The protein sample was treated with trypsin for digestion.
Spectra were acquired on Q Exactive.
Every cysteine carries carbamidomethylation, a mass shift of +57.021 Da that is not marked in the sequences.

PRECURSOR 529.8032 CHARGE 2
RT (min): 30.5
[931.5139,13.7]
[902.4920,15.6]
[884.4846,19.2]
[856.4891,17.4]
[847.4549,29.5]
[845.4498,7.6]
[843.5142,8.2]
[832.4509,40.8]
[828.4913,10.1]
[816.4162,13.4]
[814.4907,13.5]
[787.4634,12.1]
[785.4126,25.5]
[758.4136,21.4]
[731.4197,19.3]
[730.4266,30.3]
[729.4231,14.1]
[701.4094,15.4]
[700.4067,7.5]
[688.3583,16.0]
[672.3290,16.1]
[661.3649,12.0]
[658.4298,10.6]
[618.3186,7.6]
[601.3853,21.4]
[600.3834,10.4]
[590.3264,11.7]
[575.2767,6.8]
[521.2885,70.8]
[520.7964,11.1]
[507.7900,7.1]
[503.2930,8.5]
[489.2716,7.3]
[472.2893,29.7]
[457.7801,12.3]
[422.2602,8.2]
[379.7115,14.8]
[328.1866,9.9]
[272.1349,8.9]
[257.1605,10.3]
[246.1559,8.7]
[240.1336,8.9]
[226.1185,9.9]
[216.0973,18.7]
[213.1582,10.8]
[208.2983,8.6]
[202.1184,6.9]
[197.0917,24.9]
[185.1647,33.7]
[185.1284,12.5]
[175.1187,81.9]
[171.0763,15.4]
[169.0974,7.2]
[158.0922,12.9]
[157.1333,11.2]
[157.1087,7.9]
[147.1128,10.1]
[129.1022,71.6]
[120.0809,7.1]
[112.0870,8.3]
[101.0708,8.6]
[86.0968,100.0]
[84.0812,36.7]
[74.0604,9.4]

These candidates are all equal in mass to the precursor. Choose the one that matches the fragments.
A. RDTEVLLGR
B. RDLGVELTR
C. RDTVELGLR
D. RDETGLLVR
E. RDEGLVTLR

Select D (RDETGLLVR). b and y ions that find a matching peak: 5 for A, 5 for B, 5 for C, 8 for D and 6 for E.

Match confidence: very strong
Fragment matches: 74.0604 is Imm-T | 86.0968 is Imm-L/I | 112.0870 is Imm-R-NH3 | 157.1087 is y1-H2O | 158.0922 is y1-NH3 | 175.1187 is y1 | 257.1605 is y2-NH3 | 272.1349 is b2 | 520.7964 is p-H2O++ | 521.2885 is p-NH3++ | 658.4298 is y6 | 672.3290 is b6 | 785.4126 is b7 | 787.4634 is y7 | 856.4891 is a8 | 884.4846 is b8 | 902.4920 is y8
Probably mixed in: KVTLDINTR (2+, m/z 530.31): 503.2930 is y4 | 618.3186 is y5 | 832.4509 is y7 | 931.5139 is y8